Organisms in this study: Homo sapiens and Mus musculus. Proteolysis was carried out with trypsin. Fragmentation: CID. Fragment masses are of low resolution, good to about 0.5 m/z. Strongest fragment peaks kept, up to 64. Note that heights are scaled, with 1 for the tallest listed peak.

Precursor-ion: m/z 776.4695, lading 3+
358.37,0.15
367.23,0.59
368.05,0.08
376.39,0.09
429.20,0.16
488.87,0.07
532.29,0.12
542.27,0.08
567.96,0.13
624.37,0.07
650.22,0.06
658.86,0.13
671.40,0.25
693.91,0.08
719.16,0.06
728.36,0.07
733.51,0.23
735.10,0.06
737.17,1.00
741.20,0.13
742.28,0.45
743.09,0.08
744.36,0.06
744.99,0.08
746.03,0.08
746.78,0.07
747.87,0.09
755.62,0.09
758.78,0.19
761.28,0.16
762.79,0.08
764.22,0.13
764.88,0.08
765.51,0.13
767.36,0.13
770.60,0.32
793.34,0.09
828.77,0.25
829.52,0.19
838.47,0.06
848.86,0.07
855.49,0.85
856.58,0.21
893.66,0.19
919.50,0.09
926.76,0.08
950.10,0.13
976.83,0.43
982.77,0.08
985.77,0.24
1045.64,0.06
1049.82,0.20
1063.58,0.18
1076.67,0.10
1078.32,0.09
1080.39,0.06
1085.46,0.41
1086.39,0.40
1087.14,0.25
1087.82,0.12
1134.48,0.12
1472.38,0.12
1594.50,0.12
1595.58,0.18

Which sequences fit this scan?
[+229.1629]-QALEALPQLASGADK[+229.1629]K[+229.1629]
Match probability: 99%
Also possible: nothing close

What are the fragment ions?
737.17 (y10++) | 855.49 (b6) | 367.23 (y2++) | 742.28 (b5) | 976.83 (b15++) | 770.60 (prec-H2O+++) | 671.40 (b4) | 985.77 (y15++) | 733.51 (y2) | 856.58 (b6 isotope) | 893.66 (y13++) | 1063.58 (y6) | 429.20 (b2) | 567.96 (y7++) | 950.10 (y14++) | 919.50 (y4) | 793.34 (y11++) | 376.39 (y1) | 542.27 (b3) | 743.09 (b5 isotope) | 488.87 (y5++) | 1045.64 (y6-H2O) | 838.47 (b6-NH3)